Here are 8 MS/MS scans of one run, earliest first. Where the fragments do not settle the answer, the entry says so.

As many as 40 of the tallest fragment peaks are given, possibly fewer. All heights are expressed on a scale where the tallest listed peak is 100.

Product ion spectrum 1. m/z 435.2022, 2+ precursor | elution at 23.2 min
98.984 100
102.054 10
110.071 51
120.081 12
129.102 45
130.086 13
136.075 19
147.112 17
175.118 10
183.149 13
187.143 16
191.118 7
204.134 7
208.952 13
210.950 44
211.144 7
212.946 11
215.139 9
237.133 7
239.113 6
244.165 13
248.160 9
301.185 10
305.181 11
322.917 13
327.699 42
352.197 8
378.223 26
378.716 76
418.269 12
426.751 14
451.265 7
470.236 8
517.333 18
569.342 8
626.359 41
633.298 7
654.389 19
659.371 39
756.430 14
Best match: unassigned
Measured neutral mass: 868.390 Da

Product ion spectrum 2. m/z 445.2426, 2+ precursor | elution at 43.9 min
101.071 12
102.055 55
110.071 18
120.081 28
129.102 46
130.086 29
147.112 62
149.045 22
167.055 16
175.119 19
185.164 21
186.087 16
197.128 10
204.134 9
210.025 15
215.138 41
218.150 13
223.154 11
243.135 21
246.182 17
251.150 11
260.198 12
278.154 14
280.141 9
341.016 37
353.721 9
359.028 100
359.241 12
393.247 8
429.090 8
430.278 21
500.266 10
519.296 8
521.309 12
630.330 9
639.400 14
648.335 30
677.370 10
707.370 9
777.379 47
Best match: unidentified
Measured neutral mass: 888.471 Da

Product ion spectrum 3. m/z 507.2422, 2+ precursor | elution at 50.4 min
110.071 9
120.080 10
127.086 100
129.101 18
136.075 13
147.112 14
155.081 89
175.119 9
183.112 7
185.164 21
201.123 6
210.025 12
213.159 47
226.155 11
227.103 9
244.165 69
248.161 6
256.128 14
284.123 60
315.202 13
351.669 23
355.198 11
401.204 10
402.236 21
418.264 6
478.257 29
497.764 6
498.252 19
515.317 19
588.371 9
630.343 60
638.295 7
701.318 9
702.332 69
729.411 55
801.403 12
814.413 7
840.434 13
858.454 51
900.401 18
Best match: no confident match
Measured neutral mass: 1012.470 Da

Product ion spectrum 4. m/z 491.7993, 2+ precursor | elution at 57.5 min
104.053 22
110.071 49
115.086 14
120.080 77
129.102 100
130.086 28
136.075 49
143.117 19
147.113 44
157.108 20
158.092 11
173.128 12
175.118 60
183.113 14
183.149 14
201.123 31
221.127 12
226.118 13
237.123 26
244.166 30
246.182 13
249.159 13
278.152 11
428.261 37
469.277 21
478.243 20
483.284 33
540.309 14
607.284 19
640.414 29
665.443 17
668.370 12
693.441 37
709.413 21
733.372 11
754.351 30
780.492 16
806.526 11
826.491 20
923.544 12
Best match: RWPIVGVR
Probability: 85%
Modifications: none; Chemical formula: C46H75N15O9; Calculated mass: 981.5872 Da; Explained intensity: 19%; Source protein: Glycerol-3-phosphate dehydrogenase (Gpd2, G3HT22); Measured neutral mass: 981.584 Da; Stretches of unproven order: P3-G6
Matched peaks:
- y1, 175.118
- y6, 640.414
- y7, 826.491
- b6, 709.413
- y1-H2O, 157.108
- y1-NH3, 158.092
- precursor-NH3^2, 483.284
Probably mixed in: GVLRPAVLQAPQPK [z=3] - y1 147.113, y2 244.166, y4 469.277, y6 668.370, b7 693.441, b8 806.526

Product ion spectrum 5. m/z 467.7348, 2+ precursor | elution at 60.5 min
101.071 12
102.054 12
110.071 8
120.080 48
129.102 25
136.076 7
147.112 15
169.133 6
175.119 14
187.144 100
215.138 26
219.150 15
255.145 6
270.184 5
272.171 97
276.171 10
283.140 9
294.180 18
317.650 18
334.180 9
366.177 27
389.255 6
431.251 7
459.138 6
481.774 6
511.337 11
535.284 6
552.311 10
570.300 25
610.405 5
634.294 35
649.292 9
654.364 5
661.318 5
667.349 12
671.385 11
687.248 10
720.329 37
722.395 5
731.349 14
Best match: TLADFDPR
Probability: 70%
Measured neutral mass: 933.455 Da
Matched peaks:
- y1, 175.119
- y2, 272.171
- y5, 649.292
- y6, 720.329
- b2, 215.138
- y2-NH3, 255.145
- a2, 187.144
- imm(F), 120.080

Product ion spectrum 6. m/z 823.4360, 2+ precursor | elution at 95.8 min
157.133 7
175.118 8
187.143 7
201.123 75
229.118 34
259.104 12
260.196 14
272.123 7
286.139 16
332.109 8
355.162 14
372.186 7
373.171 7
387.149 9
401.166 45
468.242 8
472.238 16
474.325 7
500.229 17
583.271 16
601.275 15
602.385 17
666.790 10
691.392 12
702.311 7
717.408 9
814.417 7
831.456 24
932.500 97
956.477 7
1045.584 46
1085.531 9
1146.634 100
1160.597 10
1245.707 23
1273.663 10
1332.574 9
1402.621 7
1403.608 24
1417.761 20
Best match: no confident match
Measured neutral mass: 1644.857 Da

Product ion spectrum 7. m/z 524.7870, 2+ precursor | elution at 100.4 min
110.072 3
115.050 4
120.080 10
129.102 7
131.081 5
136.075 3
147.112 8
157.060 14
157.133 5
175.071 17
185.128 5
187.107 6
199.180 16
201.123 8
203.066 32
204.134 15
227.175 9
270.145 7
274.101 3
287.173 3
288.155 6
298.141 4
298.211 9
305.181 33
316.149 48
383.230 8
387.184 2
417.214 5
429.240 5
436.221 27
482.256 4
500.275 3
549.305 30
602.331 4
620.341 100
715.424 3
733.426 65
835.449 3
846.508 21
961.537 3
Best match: SLDLISWSK
Probability: 75%
Measured neutral mass: 1047.559 Da
Matched peaks:
- y1, 147.112
- y5, 620.341
- y6, 733.426
- y8, 961.537
- b2, 201.123
- b3, 316.149
- b4, 429.240
- y1-H2O, 129.102
- y5-H2O, 602.331
- y6-H2O, 715.424
- b3-H2O, 298.141
- a3, 288.155
- LI-CO internal, 199.180
- LI internal, 227.175

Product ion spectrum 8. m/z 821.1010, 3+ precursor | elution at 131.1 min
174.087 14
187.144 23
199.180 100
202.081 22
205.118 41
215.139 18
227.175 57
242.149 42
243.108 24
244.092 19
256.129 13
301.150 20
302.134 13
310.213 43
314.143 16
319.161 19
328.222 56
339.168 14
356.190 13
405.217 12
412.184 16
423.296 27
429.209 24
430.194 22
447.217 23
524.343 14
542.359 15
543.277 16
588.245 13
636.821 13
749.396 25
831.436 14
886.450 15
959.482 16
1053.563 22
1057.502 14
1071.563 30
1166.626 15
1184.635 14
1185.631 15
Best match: not identified
Measured neutral mass: 2460.281 Da

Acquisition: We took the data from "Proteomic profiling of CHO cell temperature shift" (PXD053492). The sample comes from Cricetulus griseus. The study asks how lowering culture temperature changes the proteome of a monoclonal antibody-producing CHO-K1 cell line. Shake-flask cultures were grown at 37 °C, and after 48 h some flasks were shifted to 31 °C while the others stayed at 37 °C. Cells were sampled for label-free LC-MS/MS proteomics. Recorded for this sample: strain: CHO-K1 (monoclonal antibody producing); material: cells; medium: SFM-II; treatment: temperature shift to 31 °C. Digestion was done with trypsin. Precursors were fragmented using HCD; instrument: Orbitrap Eclipse.